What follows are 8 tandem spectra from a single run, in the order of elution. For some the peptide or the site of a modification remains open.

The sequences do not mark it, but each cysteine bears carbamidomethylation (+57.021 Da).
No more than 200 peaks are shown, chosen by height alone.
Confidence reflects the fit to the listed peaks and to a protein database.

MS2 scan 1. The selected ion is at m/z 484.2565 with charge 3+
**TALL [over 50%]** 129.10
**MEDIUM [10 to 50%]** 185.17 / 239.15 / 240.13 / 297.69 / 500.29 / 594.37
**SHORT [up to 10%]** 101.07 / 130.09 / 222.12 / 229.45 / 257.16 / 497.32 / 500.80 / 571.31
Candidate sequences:
1) KQPPPQT[Phospho]PPKPR (90%)
Formula: C62H104N19O19P | Calculated mass: 1449.7493 Da | Precursor mass error: -1.2 ppm | Backbone bonds with an ion: 3 of 11 | Source protein: Ig-like domain-containing protein (CELE_F21C10.7, Q19663) | Residues: 1370-1381 | Protein's organism: Caenorhabditis elegans | Order not shown by the fragments: K1-Q2, P3-T7, P9-R12
Assignments:
m/z 497.32: y4+
m/z 594.37: y5+
m/z 297.69: y5++
m/z 257.16: b2+
m/z 500.29: y9-H3PO4++
m/z 239.15: b2-H2O+
m/z 240.13: b2-NH3+
m/z 101.07: Imm-Q

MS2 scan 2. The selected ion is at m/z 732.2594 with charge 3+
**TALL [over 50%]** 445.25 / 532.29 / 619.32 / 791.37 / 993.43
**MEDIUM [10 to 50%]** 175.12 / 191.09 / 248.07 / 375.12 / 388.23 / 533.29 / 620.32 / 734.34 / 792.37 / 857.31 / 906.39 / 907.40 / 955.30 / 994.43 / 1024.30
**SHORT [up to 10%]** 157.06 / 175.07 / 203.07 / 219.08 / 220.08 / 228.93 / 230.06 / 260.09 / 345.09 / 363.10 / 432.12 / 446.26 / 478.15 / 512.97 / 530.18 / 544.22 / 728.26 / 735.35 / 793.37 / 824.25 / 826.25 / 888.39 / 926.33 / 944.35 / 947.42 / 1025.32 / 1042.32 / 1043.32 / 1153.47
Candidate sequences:
1) MSTSHS[Phospho]DESCSDGDSSGGGVR (60%)
2) MSTS[Phospho]HSDESCSDGDSSGGGVR (20%)
3) MST[Phospho]SHSDESCSDGDSSGGGVR (10%)
Same sequence; the site is what is uncertain.
Source protein: Protein lin-10 (lin-10, O17583) | Residues: 706-726 | Protein's organism: Caenorhabditis elegans
Assignments for the first candidate:
m/z 175.12: y1+
m/z 388.23: y4+
m/z 445.25: y5+
m/z 532.29: y6+
m/z 619.32: y7+
m/z 734.34: y8+
m/z 791.37: y9+
m/z 906.39: y10+
m/z 993.43: y11+
m/z 1153.47: y12+
m/z 219.08: b2+
m/z 544.22: b5+
m/z 826.25: b7+
m/z 955.30: b8+
m/z 478.15: b8++
m/z 1042.32: b9+
m/z 888.39: y10-H2O+
m/z 728.26: b7-H3PO4+
m/z 857.31: b8-H3PO4+
m/z 944.35: b9-H3PO4+
m/z 191.09: a2+
m/z 157.06: int. SS-H2O
m/z 175.07: int. SS
m/z 203.07: int. SD
m/z 220.08: int. SC-CO
m/z 230.06: int. SC-H2O
m/z 248.07: int. SC
m/z 260.09: int. SDG
m/z 345.09: int. CSD-H2O
m/z 363.10: int. CSD
m/z 375.12: int. SDGD
m/z 446.26: y5+ isotope
m/z 533.29: y6+ isotope
m/z 620.32: y7+ isotope
m/z 735.35: y8+ isotope
m/z 792.37: y9+ isotope
m/z 793.37: y9+ 2nd isotope
m/z 907.40: y10+ isotope
m/z 994.43: y11+ isotope
m/z 1043.32: b9+ isotope

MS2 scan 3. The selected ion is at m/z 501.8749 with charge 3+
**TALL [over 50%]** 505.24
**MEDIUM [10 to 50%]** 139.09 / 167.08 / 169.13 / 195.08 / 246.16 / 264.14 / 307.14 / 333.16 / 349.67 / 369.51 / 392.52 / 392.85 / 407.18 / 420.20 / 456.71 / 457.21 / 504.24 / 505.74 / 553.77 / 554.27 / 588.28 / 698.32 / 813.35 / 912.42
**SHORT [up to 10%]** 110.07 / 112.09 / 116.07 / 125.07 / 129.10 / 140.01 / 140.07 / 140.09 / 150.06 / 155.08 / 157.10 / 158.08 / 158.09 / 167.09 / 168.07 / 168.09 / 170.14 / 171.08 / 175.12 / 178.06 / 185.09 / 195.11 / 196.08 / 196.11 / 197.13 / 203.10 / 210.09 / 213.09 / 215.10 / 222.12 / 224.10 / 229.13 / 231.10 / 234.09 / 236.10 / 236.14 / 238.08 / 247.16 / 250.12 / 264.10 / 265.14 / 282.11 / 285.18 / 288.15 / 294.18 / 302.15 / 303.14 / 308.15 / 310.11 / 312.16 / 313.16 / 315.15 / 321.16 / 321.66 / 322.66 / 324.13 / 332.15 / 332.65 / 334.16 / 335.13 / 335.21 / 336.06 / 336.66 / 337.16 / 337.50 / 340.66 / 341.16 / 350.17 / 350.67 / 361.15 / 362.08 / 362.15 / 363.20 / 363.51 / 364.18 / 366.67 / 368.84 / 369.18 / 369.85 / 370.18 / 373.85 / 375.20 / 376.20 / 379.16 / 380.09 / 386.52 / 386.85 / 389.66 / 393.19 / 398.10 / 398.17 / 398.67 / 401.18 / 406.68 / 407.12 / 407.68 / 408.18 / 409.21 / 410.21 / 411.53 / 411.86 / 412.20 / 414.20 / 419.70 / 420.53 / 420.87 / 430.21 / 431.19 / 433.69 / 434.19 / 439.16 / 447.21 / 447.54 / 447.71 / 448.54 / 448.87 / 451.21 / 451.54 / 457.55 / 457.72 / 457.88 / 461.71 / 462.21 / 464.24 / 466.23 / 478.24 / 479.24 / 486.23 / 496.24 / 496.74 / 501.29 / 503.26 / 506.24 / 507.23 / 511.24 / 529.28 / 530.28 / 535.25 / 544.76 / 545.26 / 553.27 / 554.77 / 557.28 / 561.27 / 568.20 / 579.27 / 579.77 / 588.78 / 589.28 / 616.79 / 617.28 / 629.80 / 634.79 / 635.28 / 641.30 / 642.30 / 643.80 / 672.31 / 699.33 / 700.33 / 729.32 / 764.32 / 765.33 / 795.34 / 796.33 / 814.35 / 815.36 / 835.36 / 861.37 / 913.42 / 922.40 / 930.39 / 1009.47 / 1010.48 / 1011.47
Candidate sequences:
1) ETS[Phospho]PPVDGHEEAR (99%)
Formula: C58H91N18O27P | Calculated mass: 1502.6039 Da | Precursor mass error: -0.7 ppm | Backbone bonds with an ion: 11 of 12 | Source protein: RNA-binding protein Musashi homolog 1 (msi-1, G5EFS2) | Residues: 17-29 | Protein's organism: Caenorhabditis elegans | Order not shown by the fragments: E1-T2
Assignments:
m/z 175.12: y1+
m/z 246.16: y2+
m/z 375.20: y3+
m/z 504.24: y4+
m/z 641.30: y5+
m/z 321.16: y5++
m/z 698.32: y6+
m/z 349.67: y6++
m/z 813.35: y7+
m/z 407.18: y7++
m/z 912.42: y8+
m/z 456.71: y8++
m/z 1009.47: y9+
m/z 505.24: y9++
m/z 553.77: y10++
m/z 369.51: y10+++
m/z 231.10: b2+
m/z 398.10: b3+
m/z 158.09: y1-NH3+
m/z 229.13: y2-NH3+
m/z 486.23: y4-H2O+
m/z 340.66: y6-H2O++
m/z 795.34: y7-H2O+
m/z 398.17: y7-H2O++
m/z 447.71: y8-H2O++
m/z 496.24: y9-H2O++
m/z 544.76: y10-H2O++
m/z 588.28: y11-H3PO4++
m/z 213.09: b2-H2O+
m/z 380.09: b3-H2O+
m/z 203.10: a2+
m/z 169.13: int. PV-CO
m/z 195.11: int. PP
m/z 197.13: int. PV
m/z 215.10: int. VD
m/z 294.18: int. PPV
m/z 310.11: int. DGH
m/z 312.16: int. PVD
m/z 324.13: int. GHE
m/z 369.18: int. PVDG
m/z 409.21: int. PPVD
m/z 439.16: int. DGHE
m/z 466.23: int. PPVDG
m/z 635.28: int. PVDGHE
m/z 110.07: Imm-H
m/z 112.09: Imm-R-NH3
m/z 170.14: int. PV-CO isotope
m/z 247.16: y2+ isotope
m/z 313.16: int. PVD isotope
m/z 321.66: y5++ isotope
m/z 350.17: y6++ isotope
m/z 350.67: y6++ 2nd isotope
m/z 369.85: y10+++ isotope
m/z 370.18: y10+++ 2nd isotope
m/z 376.20: y3+ isotope
m/z 407.68: y7++ isotope
m/z 408.18: y7++ 2nd isotope
m/z 496.74: y9-H2O++ isotope
m/z 505.74: y9++ isotope
m/z 506.24: y9++ 2nd isotope
m/z 545.26: y10-H2O++ isotope
m/z 554.27: y10++ isotope
m/z 554.77: y10++ 2nd isotope
m/z 588.78: y11-H3PO4++ isotope
m/z 589.28: y11-H3PO4++ 2nd isotope
m/z 642.30: y5+ isotope
m/z 699.33: y6+ isotope
m/z 700.33: y6+ 2nd isotope
m/z 814.35: y7+ isotope
m/z 815.36: y7+ 2nd isotope
m/z 913.42: y8+ isotope
m/z 1010.48: y9+ isotope

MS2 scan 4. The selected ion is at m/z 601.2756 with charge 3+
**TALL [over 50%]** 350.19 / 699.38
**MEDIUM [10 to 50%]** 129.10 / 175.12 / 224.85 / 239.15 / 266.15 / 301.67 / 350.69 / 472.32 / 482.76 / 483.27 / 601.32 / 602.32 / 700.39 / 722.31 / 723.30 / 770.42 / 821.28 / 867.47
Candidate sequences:
1) QKS[Phospho]PDSDPPAPPQTTR (75%)
2) QKSPDS[Phospho]DPPAPPQTTR (15%)
Same sequence; the site is what is uncertain.
Source protein: Mediator of RNA polymerase II transcription subunit 13 (let-19, Q93442) | Residues: 293-308 | Protein's organism: Caenorhabditis elegans
Assignments for the first candidate:
m/z 175.12: y1+
m/z 301.67: y5++
m/z 699.38: y6+
m/z 350.19: y6++
m/z 770.42: y7+
m/z 867.47: y8+
m/z 482.76: y9++
m/z 239.15: b2-H2O+
m/z 821.28: b7-NH3+
m/z 266.15: int. PPA
m/z 350.69: y6++ isotope
m/z 483.27: y9++ isotope
m/z 700.39: y6+ isotope

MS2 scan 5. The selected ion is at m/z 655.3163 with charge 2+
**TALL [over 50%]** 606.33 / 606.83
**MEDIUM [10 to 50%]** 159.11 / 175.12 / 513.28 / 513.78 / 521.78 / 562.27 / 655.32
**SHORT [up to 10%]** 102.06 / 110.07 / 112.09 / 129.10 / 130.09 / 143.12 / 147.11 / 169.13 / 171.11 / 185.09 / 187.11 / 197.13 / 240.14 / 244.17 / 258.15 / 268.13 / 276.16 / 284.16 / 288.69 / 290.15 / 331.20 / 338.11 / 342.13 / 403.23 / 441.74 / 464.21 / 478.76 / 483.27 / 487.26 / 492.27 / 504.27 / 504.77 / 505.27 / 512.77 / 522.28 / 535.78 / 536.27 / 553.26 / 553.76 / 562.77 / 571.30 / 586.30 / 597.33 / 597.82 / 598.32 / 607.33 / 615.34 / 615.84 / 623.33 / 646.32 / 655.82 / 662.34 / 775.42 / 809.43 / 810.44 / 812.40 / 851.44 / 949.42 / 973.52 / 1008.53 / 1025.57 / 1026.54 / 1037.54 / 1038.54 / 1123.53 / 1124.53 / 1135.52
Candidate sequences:
1) SVPVSRNS[Phospho]LDR (50%)
2) SVPVS[Phospho]RNSLDR (40%)
Same sequence; the site is what is uncertain.
Source protein: MIF4G domain-containing protein (ifg-1, A0A486WX07) | Residues: 808-818 | Protein's organism: Caenorhabditis elegans
Assignments for the first candidate:
m/z 175.12: y1+
m/z 290.15: y2+
m/z 403.23: y3+
m/z 464.21: y7++
m/z 1123.53: y9+
m/z 562.27: y9++
m/z 187.11: b2+
m/z 284.16: b3+
m/z 1135.52: b10+
m/z 586.30: y5-H3PO4+
m/z 513.28: y9-H3PO4++
m/z 553.26: y9-H2O++
m/z 553.76: y9-NH3++
m/z 809.43: b8-H3PO4+
m/z 1037.54: b10-H3PO4+
m/z 159.11: a2+
m/z 606.33: p-H3PO4++
m/z 646.32: p-H2O++
m/z 655.32: p++
m/z 169.13: int. VP-CO
m/z 197.13: int. VP
m/z 112.09: Imm-R-NH3
m/z 513.78: y9-H3PO4++ isotope
m/z 562.77: y9++ isotope
m/z 606.83: p-H3PO4++ isotope
m/z 607.33: p-H3PO4++ 2nd isotope
m/z 655.82: p++ isotope
m/z 810.44: b8-H3PO4+ isotope
m/z 1038.54: b10-H3PO4+ isotope
m/z 1124.53: y9+ isotope

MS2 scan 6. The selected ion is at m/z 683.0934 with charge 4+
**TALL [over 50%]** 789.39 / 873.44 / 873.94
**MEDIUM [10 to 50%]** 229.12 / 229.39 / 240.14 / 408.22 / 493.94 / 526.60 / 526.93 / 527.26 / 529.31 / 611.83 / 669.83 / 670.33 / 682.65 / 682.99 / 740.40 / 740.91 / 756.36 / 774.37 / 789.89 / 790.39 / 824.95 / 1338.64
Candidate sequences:
1) VESTQASAPIPAPAAPTTQKSS[Phospho]PKER (35%)
2) VESTQASAPIPAPAAPTTQKS[Phospho]SPKER (10%)
3) VESTQASAPIPAPAAPTT[Phospho]QKSSPKER (5%)
4) VESTQASAPIPAPAAPT[Phospho]TQKSSPKER (5%)
5) something else (45%)
Same sequence; the site is what is uncertain.
Assignments for the first candidate:
m/z 529.31: y4+
m/z 1338.64: y11+
m/z 669.83: y11++
m/z 789.39: y14++
m/z 526.60: y14+++
m/z 873.44: y16++
m/z 229.12: b2+
m/z 774.37: b8+
m/z 740.40: y14-H3PO4++
m/z 756.36: b8-H2O+
m/z 240.14: int. APA
m/z 408.22: int. PAPAA
m/z 526.93: y14+++ isotope
m/z 527.26: y14+++ 2nd isotope
m/z 670.33: y11++ isotope
m/z 740.91: y14-H3PO4++ isotope
m/z 789.89: y14++ isotope
m/z 790.39: y14++ 2nd isotope
m/z 873.94: y16++ isotope

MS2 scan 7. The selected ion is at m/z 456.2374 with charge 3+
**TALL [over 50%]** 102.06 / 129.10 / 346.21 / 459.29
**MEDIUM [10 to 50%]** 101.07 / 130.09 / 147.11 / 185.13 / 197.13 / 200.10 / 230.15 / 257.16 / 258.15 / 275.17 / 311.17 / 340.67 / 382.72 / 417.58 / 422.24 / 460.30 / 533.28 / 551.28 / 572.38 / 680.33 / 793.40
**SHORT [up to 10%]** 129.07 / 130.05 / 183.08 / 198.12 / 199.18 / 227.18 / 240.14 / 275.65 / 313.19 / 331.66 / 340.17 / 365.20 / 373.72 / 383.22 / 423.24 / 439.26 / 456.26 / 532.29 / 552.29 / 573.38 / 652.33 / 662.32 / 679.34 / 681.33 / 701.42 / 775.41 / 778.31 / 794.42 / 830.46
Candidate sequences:
1) QLS[Phospho]KEEILAQK (99%)
Formula: C56H100N15O22P | Calculated mass: 1365.6905 Da | Precursor mass error: -0.1 ppm | Backbone bonds with an ion: 7 of 10 | Source protein: Tyrosine decarboxylase (tdc-1, Q95ZS2) | Residues: 603-613 | Protein's organism: Caenorhabditis elegans | Order not shown by the fragments: Q1-K4
Assignments:
m/z 147.11: y1+
m/z 275.17: y2+
m/z 346.21: y3+
m/z 459.29: y4+
m/z 230.15: y4++
m/z 572.38: y5+
m/z 701.42: y6+
m/z 830.46: y7+
m/z 129.10: y1-H2O+
m/z 130.09: y1-NH3+
m/z 257.16: y2-H2O+
m/z 258.15: y2-NH3+
m/z 311.17: b3-H3PO4+
m/z 439.26: b4-H3PO4+
m/z 778.31: b6-NH3+
m/z 101.07: a1+
m/z 185.13: int. LA
m/z 199.18: int. IL-CO
m/z 200.10: int. AQ
m/z 227.18: int. IL
m/z 313.19: int. LAQ
m/z 102.06: Imm-E
m/z 460.30: y4+ isotope
m/z 573.38: y5+ isotope

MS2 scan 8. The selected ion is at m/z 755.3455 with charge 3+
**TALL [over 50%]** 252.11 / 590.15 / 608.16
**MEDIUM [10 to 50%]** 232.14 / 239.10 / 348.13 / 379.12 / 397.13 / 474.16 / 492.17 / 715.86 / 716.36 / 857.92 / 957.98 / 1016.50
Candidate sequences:
1) HNSISAGS[Phospho]PLNNDRNVFEGR (45%)
2) HNSIS[Phospho]AGSPLNNDRNVFEGR (10%)
3) something else (45%)
Same sequence; the site is what is uncertain.
Assignments for the first candidate:
m/z 232.14: y2+
m/z 715.86: y12++
m/z 252.11: b2+
m/z 857.92: y16-H3PO4++
m/z 957.98: y18-H3PO4++
m/z 716.36: y12++ isotope

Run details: The sample comes from Caenorhabditis elegans. Sample conditions: material: whole animals, neuronal proteins labelled by TurboID; genotype: pan-neuronal pkc-1(A160E) gain of function; pan-neuronal TurboID; time: young adult; extract: streptavidin-enriched proteins, phosphopeptides. The proteins were cleaved with trypsin. Measured on Q Exactive HF (HCD).